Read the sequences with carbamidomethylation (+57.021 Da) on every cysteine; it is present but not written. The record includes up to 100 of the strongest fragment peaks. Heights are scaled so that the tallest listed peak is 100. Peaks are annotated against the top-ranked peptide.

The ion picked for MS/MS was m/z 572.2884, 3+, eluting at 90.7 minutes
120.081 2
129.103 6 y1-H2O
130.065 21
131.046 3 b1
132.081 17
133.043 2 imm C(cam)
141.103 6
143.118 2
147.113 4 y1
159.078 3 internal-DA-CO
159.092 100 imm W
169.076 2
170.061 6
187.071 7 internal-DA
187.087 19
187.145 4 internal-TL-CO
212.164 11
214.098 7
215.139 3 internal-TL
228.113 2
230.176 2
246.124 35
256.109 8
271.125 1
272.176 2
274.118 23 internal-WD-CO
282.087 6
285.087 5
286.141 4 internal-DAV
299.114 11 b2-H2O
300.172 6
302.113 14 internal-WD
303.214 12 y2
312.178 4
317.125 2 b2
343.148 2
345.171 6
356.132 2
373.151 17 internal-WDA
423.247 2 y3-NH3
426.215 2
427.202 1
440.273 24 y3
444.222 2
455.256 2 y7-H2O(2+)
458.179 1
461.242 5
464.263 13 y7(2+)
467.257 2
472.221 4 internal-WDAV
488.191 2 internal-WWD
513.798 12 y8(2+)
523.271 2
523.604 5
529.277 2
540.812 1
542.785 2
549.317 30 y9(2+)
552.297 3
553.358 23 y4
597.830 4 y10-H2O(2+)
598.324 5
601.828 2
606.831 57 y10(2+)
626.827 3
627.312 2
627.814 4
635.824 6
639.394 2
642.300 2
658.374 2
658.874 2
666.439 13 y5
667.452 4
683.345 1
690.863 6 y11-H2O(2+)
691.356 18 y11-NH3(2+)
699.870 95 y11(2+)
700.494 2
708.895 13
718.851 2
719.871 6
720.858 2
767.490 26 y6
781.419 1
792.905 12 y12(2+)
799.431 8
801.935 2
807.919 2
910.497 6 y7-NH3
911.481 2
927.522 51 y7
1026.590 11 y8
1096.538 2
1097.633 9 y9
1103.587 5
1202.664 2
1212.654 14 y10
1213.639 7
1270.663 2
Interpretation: [Carbamyl]-SWWDAVCTLIHRK [99%]
PTMs: carbamylation on the N-terminus; Elemental formula: C77H115N23O20S; Theoretical neutral mass: 1713.8409 Da; Precursor error: +1.4 ppm

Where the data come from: The sample was taken from Homo sapiens. Enzymatic digestion was performed using trypsin. Fragmentation = HCD.